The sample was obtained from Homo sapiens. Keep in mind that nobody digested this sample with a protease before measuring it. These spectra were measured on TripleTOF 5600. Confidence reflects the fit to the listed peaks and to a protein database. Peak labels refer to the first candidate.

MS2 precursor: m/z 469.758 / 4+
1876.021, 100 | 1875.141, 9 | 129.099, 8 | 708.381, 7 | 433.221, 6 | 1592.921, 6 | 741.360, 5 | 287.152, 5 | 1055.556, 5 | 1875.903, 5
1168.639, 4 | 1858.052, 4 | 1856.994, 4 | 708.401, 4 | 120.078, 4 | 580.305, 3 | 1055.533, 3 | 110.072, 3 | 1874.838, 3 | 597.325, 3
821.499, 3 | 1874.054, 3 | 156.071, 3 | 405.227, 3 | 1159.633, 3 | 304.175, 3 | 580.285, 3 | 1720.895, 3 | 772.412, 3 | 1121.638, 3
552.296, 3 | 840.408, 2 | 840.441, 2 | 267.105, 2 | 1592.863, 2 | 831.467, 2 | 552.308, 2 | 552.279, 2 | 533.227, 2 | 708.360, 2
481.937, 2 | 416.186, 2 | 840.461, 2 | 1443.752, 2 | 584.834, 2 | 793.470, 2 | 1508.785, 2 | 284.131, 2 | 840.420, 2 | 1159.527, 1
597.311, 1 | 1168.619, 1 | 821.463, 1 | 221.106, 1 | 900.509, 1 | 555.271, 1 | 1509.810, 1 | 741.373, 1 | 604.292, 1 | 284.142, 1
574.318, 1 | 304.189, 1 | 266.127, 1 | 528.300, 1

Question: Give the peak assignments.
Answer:
156.071,y1
284.131,y2
555.271,y4
741.360,y5
840.408,y6
1055.533,y8
1168.619,y9
584.834,y9++
1443.752,y11
481.937,y11+++
304.175,b2
433.221,b3
580.285,b4
708.381,b5
821.463,b6
1592.863,b12
1720.895,b13
574.318,b13+++
266.127,y2-H2O
267.105,y2-NH3
287.152,b2-NH3
416.186,b3-NH3
405.227,a3
552.296,a4
793.470,a6
110.072,imm H
120.078,imm F

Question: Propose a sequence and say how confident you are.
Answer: FREFKLSKVWRDQH
Match confidence: 99%

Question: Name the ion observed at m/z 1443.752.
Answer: m/z: 1443.752 | Ion: y11 | Description: the last 11 residues (FKLSKVWRDQH), charge 1+